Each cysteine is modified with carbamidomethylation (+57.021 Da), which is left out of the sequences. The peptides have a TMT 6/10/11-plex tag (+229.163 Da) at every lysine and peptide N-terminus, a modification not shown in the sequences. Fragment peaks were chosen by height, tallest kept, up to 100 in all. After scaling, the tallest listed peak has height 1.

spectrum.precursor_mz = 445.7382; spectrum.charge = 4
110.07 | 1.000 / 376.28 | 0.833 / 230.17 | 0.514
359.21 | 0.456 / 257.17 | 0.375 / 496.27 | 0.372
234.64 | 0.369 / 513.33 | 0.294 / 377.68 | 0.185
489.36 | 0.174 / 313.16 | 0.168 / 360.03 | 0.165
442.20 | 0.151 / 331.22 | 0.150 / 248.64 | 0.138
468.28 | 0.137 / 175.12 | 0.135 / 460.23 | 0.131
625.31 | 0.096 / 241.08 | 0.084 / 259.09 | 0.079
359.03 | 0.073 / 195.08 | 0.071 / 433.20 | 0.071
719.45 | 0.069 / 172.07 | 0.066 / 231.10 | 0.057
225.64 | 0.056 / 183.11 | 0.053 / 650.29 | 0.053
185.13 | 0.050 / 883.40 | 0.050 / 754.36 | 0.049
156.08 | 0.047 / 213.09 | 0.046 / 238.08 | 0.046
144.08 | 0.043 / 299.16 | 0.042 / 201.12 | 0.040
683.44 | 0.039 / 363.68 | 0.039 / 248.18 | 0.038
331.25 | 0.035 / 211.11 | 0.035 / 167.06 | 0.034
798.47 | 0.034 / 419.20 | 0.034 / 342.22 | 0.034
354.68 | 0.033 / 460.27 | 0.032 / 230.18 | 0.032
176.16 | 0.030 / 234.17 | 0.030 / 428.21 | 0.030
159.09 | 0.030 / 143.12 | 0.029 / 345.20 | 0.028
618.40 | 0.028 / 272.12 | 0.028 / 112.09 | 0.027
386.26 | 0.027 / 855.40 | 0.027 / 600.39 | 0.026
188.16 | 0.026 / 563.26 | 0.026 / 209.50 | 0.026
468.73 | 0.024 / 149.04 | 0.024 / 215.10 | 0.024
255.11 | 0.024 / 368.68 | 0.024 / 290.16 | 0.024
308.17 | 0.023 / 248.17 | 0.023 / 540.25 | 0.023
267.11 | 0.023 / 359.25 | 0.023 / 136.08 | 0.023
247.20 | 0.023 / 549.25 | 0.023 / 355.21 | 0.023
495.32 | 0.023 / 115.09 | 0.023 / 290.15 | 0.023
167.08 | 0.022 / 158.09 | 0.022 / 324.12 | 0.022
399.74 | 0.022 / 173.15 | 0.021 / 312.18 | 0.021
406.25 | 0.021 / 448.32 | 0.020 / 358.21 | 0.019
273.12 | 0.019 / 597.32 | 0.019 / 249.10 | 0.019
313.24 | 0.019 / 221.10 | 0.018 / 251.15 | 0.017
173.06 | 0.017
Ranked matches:
1. EHQ(deam)EEVDGLHK | 99%
PTMs: deamidation on Q3 | Calculated mass: 1778.9205 Da | Explained intensity: 66% | Cleavages seen: 9 of 10 | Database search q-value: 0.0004 | Species: Homo sapiens | Order not shown by the fragments: G8-L9
Identified fragments: Imm-H at 110.07, internal DG at 173.06, internal VD at 215.10, cleaved tag at 230.17, internal Q(deam)E-CO at 231.10, internal Q(deam)E-H2O at 241.08, b2++ at 248.64, internal LH at 251.15, y2++ at 257.17, internal Q(deam)E at 259.09, internal HQ(deam) at 267.11, internal VDG at 272.12, internal GLH at 308.17, b3++ at 313.16, a1 at 331.22, y4++ at 342.22, b1 at 359.21, y1-NH3 at 359.25, b4-H2O++ at 368.68, y1 at 376.28, b4++ at 377.68, y5++ at 399.74, b5-H2O++ at 433.20, b5++ at 442.20, a2 at 468.28, y2-H2O at 495.32, b2 at 496.27, y2 at 513.33, b7-H2O++ at 540.25, b7++ at 549.25, a3 at 597.32, b3 at 625.31, y4 at 683.44, b4 at 754.36, y5 at 798.47, a5 at 855.40, b5 at 883.40

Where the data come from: The sample originates from Homo sapiens. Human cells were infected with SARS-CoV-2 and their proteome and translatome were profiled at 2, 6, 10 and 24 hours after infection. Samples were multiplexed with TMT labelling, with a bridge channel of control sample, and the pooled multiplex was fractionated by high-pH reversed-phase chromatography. Conditions of this sample: run type: fraction series; material: cells; fraction: 1. Protease for the digest: trypsin. These are HCD spectra acquired on Q Exactive HF.